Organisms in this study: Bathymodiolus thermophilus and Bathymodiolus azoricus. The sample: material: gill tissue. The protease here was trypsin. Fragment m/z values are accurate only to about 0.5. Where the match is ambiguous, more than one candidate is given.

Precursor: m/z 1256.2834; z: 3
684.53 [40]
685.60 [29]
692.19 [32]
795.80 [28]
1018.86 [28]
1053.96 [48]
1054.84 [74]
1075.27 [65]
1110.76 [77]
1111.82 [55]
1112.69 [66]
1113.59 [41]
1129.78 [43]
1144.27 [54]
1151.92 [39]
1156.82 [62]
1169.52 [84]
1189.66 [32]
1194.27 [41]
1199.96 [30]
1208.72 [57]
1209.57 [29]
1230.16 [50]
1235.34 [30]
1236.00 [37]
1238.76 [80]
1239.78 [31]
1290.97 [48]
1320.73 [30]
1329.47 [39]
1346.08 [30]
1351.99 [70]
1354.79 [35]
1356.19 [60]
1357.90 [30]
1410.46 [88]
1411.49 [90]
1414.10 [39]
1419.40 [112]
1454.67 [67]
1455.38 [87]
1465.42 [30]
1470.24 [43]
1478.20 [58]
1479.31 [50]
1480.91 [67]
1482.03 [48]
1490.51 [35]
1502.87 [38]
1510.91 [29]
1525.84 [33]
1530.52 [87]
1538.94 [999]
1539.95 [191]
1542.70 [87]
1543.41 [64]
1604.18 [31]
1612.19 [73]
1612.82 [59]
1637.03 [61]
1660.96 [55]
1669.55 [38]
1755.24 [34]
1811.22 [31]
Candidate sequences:
  STIENM(ox)PAAQEEIDDANREGVEIQGQLQPVEVIK (confidence 98%)
Formula: C158H260N44O60S; Mass error: -2.2 ppm; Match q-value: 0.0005; Order taken from the database: S1-Q10, E11-I13, D14-A16, N17-E19, G20-V21, Q26-Q28, P29-K34
Peak identities:
* 684.53 = y6
* 1018.86 = y18++
* 1110.76 = y10
* 1144.27 = b21++
* 1169.52 = y21++
* 1208.72 = b22++
* 1238.76 = y11
* 1239.78 = y11 isotope
* 1351.99 = y12
* 1354.79 = y24++
* 1357.90 = b25++
* 1410.46 = y25-NH3++
* 1480.91 = y13
* 1482.03 = y13 isotope
* 1542.70 = b28++
* 1637.03 = y15